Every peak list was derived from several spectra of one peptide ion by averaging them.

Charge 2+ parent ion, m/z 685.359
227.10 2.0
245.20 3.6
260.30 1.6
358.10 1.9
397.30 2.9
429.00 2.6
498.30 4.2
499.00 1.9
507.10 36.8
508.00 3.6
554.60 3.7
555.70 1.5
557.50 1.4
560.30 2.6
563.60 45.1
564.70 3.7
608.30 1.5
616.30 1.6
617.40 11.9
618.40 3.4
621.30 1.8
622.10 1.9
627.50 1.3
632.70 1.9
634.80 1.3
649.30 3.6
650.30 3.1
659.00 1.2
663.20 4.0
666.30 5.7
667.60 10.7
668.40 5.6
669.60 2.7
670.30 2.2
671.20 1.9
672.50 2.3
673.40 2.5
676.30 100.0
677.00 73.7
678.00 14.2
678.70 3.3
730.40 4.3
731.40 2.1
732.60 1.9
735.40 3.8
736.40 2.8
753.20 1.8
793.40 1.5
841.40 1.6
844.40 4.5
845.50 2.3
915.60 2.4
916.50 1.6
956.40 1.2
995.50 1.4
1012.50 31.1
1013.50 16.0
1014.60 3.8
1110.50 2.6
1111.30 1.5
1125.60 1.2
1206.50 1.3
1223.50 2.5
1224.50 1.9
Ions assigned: {"prec-H2O²⁺": 676.30, "y10²⁺": 563.60, "y9²⁺": 507.10, "y9": 1012.50, "y9 M+1": 1013.50, "y5": 617.40, "y7": 844.40, "y6": 730.40, "a5": 498.30, "b7-H2O": 735.40, "b2": 245.20, "y5 M+1": 618.40, "y3": 397.30, "b10": 1110.50, "y4": 560.30, "b11": 1223.50, "y8": 915.60, "y7 M+1": 845.50, "y6 M+1": 731.40, "b2-H2O": 227.10, "b11 M+1": 1224.50, "y8 M+1": 916.50, "b10 M+1": 1111.30}
Sequence: EDLPANLGYHLK, very high
Formula: C62H96N16O19
Calculated mass: 1368.7038 Da
Backbone bonds with an ion: 10 of 11
Source protein: AMP deaminase 1 (Ampd1, P10759)
Residues: 198-209
Protein's organism: Rattus norvegicus
Order not shown by the fragments: E1-D2

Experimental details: Species sampled: Rattus norvegicus. Fragmentation was carried out by CID. Low-resolution MS/MS; allow 0.5 m/z on fragment masses.